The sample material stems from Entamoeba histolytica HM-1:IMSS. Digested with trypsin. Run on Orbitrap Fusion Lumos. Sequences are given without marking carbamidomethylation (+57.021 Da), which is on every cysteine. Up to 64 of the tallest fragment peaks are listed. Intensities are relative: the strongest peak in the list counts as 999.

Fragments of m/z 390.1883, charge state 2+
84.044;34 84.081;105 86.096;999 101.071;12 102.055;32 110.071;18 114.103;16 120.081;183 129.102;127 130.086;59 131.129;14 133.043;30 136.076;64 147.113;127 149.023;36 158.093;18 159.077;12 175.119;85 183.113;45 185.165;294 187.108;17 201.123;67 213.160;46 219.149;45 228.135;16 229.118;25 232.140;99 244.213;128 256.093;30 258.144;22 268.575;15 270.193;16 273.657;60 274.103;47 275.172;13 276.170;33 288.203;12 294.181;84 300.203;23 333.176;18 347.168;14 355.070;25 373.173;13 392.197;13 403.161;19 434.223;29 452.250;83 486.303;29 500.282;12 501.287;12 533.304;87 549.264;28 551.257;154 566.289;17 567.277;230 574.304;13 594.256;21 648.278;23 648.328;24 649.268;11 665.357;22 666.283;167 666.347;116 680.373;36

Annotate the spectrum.
y1	175.119
y2	232.140
y3	347.168
y5	551.257
y6	666.283
b2	229.118
y1-NH3	158.093
y6-H2O	648.278
a2	201.123
a3	258.144
Imm-L/I	86.096
Imm-F	120.081

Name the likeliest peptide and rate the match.
IDGFDGR, fairly high, 95%

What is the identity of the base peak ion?
You are looking at Imm-L/I at m/z 86.096, which corresponds to the immonium ion of leucine or isoleucine.

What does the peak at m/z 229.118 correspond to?
The signal at m/z 229.118 corresponds to b2, namely the first 2 residues (ID), charge 1+.

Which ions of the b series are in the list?
b2.

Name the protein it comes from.
Ras family protein (EHI_152210, C4LSQ9), residues 98 to 104.